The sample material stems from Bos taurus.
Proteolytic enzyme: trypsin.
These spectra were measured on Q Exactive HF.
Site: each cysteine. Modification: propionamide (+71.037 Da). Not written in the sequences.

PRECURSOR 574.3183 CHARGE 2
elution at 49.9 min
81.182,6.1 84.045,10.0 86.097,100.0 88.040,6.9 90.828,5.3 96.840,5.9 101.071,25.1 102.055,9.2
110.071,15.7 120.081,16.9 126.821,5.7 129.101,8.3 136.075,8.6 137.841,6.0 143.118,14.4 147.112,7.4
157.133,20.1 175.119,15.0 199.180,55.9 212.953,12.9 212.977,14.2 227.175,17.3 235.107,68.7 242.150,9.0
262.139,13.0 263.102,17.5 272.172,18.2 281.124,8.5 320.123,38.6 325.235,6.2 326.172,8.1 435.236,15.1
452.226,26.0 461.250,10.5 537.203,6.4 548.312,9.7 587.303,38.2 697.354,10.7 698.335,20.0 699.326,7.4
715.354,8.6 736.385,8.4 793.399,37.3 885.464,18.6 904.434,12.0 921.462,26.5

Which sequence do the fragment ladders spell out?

The 2+ precursor at m/z 574.3183 corresponds to a neutral mass of 1146.622 Da.

From a start of water plus a proton (19.018), the y ions read from the C-terminal end:
y1 175.119: +156.101 = R
y2 272.172: +97.053 = P
y3 435.236: +163.064 = Y
y4 548.312: +113.076 = L/I
y6 736.385: +188.073 = possibly G + M, or S + T (order not shown)
y7 793.399: +57.014 = G
y8 921.462: +128.063 = Q
Taking the last y ion from MH+ leaves 226.17 = a mass that would fit L/I + L/I

From these steps alone: [226.17 Da]QG[188.073 Da]LYPR. Each L may be isoleucine.

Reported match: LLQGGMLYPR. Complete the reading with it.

226.17 Da is LL, whose residues add up to 226.168.
188.073 Da is GM, whose residues add up to 188.062.
The whole peptide comes to 1146.622 Da, against 1146.622 measured.

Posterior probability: 0.99
Fragment matches:
imm Q-NH3	84.045
imm L/I	86.097
imm Q	101.071
imm Y	136.075
y(1)	175.119
a(2)	199.180
b(2)	227.175
y(2)	272.172
y(3)	435.236
y(4)	548.312
y(6)	736.385
y(7)	793.399
y(8)-NH3	904.434
y(8)	921.462